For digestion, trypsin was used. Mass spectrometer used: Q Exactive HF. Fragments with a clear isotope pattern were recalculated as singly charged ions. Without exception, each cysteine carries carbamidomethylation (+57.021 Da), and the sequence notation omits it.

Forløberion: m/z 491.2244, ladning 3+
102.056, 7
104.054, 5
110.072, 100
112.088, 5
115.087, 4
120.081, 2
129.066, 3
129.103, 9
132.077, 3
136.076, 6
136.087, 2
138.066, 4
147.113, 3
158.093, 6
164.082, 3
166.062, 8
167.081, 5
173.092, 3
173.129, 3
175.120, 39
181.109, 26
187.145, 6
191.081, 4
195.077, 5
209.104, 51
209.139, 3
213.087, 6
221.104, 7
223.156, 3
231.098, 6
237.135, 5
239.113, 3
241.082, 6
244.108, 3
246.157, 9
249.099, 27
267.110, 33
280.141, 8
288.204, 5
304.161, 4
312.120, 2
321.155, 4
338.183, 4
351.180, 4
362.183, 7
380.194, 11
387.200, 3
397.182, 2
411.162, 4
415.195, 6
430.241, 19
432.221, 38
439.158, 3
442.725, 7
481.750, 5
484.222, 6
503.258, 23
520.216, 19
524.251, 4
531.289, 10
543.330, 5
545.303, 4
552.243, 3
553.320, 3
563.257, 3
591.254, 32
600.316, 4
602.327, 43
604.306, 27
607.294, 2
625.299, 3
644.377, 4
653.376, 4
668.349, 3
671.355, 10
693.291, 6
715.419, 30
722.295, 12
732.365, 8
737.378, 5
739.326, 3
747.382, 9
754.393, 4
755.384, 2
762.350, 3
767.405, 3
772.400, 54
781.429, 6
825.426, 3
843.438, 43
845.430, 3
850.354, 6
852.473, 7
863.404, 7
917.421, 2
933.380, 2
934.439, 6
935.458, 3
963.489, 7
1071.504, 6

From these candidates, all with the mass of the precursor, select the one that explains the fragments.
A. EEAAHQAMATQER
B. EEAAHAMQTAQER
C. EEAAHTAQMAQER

The answer is EEAAHAMQTAQER, option B.

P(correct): 99%
Labelled peaks:
| m/z | ion |
|---|---|
| 175.120 | y1 |
| 304.161 | y2 |
| 432.221 | y3 |
| 503.258 | y4 |
| 604.306 | y5 |
| 732.365 | y6 |
| 863.404 | y7 |
| 934.439 | y8 |
| 1071.504 | y9 |
| 607.294 | y11++ |
| 158.093 | y1-NH3 |
| 415.195 | y3-NH3 |
| 917.421 | y8-NH3 |
| 563.257 | y10-NH3++ |
| 241.082 | b2-H2O |
| 312.120 | b3-H2O |
| 520.216 | b5-H2O |
| 591.254 | b6-H2O |
| 722.295 | b7-H2O |
| 850.354 | b8-H2O |
| 102.056 | a1 |
| 231.098 | a2 |
| 280.141 | internal AAH |
| 351.180 | internal AAHA |
| 104.054 | Imm-M |
| 110.072 | Imm-H |
| 112.088 | Imm-R-NH3 |